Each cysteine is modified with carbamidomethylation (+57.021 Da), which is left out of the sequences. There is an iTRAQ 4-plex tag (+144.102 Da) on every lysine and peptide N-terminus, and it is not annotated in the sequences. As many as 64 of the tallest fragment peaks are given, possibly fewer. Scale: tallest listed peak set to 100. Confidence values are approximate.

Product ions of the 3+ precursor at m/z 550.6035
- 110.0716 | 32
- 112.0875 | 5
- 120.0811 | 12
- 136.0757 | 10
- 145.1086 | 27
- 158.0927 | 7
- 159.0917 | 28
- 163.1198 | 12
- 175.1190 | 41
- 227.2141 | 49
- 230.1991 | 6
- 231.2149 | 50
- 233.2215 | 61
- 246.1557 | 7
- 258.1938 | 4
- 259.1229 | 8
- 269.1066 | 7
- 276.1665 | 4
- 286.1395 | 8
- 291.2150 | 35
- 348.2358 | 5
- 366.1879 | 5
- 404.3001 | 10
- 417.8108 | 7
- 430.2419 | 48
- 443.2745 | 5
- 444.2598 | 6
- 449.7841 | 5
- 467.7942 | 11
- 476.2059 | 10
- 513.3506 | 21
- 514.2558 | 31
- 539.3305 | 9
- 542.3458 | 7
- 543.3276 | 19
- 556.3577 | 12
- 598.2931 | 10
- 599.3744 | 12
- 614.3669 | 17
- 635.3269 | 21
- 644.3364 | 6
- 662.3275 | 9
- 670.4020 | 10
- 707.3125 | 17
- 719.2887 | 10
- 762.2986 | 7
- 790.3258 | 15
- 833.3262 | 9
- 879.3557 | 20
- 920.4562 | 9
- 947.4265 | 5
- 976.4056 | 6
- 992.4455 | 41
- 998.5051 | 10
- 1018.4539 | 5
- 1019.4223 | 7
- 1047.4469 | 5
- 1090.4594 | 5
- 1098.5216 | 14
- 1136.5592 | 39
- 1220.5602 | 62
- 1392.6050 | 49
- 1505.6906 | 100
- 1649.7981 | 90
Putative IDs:
1. IGDLAWAAGDMHAR with a sodium ion in place of a proton (+21.982 Da) (unlocalised) | 0.90
Neutral mass: 1648.789 Da
Ions assigned: 175.1190: y1 | 246.1557: y2 | 514.2558: y4 | 1220.5602: y11 | 1392.6050: y13 | 258.1938: b1 | 430.2419: b3 | 543.3276: b4 | 614.3669: b5 | 1136.5592: b10 | 158.0927: y1-NH3 | 366.1879: y3-NH3 | 762.2986: y7-NH3 | 833.3262: y8-NH3 | 1019.4223: y9-NH3 | 1090.4594: y10-NH3 | 230.1991: a1 | 1649.7981: prec | 286.1395: internal GDL | 110.0716: Imm-H | 112.0875: Imm-R-NH3 | 159.0917: Imm-W | 145.1086: whole tag

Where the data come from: Taxonomy: Neisseria gonorrhoeae. The proteins were cleaved with trypsin. Acquisition was done on Q Exactive.